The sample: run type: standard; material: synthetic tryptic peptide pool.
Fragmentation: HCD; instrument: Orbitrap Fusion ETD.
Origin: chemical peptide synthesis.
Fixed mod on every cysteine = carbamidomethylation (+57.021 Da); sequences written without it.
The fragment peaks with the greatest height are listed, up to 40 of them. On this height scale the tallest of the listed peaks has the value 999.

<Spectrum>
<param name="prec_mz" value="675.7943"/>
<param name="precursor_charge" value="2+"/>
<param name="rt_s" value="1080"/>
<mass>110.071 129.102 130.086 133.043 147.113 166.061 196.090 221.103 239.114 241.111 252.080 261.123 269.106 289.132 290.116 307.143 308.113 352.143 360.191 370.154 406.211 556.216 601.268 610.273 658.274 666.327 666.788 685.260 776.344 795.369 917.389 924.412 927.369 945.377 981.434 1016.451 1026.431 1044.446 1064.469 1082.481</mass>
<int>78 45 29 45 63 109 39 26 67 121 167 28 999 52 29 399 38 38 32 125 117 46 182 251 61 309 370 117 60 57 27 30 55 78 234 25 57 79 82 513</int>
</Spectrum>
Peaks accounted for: y1 = 147.113, y2 = 307.143, y3 = 406.211, y5 = 666.327, y6 = 795.369, y7 = 924.412, y8 = 981.434, y9 = 1082.481, y10++ = 610.273, b2 = 269.106, b3 = 370.154, b5 = 556.216, b6 = 685.260, b8 = 945.377, b9 = 1044.446, y1-H2O = 129.102, y1-NH3 = 130.086, y2-H2O = 289.132, y2-NH3 = 290.116, y9-H2O = 1064.469, y10-H2O++ = 601.268, b3-H2O = 352.143, b8-H2O = 927.369, b9-H2O = 1026.431, a2 = 241.111, a8 = 917.389, a9 = 1016.451, precursor-H2O++ = 666.788, internal HT-H2O = 221.103, internal HT = 239.114, internal PY = 261.123, internal PYV = 360.191, imm(H) = 110.071, imm(C(cam)) = 133.043
Peptide call: MHTGEEPYVCK (0.99)
Modified residues: only the fixed ones
Precursor mass error: -0.3 ppm
Explained intensity: 91%
Cleavages seen: 9 of 10
Order taken from the database: P7-Y8